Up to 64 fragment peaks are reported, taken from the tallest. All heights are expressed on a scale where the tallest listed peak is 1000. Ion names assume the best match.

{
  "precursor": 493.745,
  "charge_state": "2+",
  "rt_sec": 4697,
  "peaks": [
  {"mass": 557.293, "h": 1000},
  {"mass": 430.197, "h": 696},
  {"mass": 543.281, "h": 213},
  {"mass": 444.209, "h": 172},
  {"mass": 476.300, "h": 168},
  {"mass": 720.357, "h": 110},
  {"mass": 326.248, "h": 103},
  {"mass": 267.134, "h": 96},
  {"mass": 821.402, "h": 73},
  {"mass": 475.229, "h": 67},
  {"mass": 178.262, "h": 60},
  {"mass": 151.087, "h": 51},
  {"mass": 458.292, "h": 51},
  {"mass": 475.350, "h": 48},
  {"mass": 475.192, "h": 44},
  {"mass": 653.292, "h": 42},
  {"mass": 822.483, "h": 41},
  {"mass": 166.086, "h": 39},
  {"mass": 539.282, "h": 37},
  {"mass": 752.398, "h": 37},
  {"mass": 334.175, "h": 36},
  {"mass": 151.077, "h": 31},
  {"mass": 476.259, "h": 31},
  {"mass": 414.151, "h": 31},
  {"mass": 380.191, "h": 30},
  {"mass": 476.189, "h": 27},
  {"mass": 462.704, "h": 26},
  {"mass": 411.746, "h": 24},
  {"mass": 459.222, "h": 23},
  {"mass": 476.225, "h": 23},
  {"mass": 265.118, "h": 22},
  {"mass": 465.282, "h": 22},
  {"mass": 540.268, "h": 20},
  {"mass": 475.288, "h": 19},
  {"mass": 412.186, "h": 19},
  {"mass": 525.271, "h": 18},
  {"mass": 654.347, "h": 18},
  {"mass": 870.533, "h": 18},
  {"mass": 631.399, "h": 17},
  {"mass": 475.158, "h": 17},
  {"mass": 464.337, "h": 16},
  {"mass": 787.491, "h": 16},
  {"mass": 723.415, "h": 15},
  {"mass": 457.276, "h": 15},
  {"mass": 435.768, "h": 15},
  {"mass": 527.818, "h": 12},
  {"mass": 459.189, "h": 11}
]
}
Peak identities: b5+ = 557.293, y3+ = 430.197, y4+ = 543.281, b4+ = 444.209, b6+ = 720.357, y2+ = 267.134, b7+ = 821.402, y1+ = 166.086, b5-H2O+ = 539.282, y6-H2O+ = 752.398, int YT = 265.118, b5-NH3+ = 540.268, y3-H2O+ = 412.186, y4-H2O+ = 525.271
Leading candidate: SENLLYTF
Match probability: 99%
Next best: nothing close
Chemical formula: C46H67N9O15
Backbone bonds with an ion: 4 of 7
Order not shown by the fragments: S1-L4

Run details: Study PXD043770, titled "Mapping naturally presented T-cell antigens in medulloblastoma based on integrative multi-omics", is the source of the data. Organism: Homo sapiens. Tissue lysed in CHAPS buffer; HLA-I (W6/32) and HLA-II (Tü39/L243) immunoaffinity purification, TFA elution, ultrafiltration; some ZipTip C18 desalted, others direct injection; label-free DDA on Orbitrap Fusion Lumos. Experimental condition: material: brain tumor tissue; clinical group: medulloblastoma; extract: HLA class I immunoprecipitation (W6/32). There was no protease digestion in this experiment. Instrument used: Orbitrap Fusion Lumos. Fragmentation used: CID.